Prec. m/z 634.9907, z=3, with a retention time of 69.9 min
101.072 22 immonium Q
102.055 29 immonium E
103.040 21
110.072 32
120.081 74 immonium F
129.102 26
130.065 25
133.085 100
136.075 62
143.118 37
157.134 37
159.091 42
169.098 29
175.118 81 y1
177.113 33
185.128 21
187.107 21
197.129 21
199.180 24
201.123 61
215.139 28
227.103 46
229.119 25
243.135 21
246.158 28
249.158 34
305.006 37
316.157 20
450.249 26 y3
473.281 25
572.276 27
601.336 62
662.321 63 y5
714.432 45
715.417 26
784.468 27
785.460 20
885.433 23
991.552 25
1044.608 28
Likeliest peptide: INVEVPFAELEPDFQR
Estimated probability: 60%
Not ruled out: none

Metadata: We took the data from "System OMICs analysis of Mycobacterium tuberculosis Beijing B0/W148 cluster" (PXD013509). The biological material was derived from Mycobacterium tuberculosis. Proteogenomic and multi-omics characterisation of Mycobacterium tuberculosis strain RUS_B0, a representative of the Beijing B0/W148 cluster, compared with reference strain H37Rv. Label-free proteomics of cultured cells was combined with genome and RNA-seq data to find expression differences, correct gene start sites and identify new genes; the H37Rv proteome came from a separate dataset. Sample details: material: cells; medium: Middlebrook 7H9 with OADC; extract: whole-cell lysate, in-gel trypsin digest. Digest: trypsin. Analysis was carried out on Q Exactive.